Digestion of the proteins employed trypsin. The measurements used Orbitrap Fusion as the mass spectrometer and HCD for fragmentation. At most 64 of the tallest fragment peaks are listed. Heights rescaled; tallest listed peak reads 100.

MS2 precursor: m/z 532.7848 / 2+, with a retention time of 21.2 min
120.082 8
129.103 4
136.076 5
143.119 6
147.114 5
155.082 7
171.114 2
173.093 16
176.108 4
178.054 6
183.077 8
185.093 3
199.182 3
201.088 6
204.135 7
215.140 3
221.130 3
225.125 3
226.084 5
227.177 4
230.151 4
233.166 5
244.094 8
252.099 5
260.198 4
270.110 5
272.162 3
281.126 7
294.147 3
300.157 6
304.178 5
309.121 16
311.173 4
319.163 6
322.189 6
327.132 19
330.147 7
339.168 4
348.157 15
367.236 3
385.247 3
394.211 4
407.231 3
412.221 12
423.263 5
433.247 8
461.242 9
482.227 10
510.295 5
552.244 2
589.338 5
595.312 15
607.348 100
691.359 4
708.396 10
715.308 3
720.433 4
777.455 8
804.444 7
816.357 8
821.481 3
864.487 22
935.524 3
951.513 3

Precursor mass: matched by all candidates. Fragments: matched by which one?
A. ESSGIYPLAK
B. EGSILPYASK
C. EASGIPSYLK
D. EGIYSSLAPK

Answer: C
Matching the b and y ions to the spectrum gives 2 for A, 2 for B, 11 for C and 3 for D.

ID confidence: 99%
Marked peaks: y1-H2O (129.103), immonium Y (136.076), int(GI-CO) (143.119), y1 (147.114), int(GI) (171.114), a2 (173.093), b2-H2O (183.077), int(PS) (185.093), b2 (201.088), y2 (260.198), b3-H2O (270.110), y5^2+ (304.178), b4-H2O (327.132), int(PSY-H2O) (330.147), int(PSY) (348.157), y3 (423.263), int(IPSY) (461.242), y4 (510.295), y5-H2O (589.338), y5 (607.348), y6 (720.433), y7 (777.455), y8 (864.487), y9 (935.524)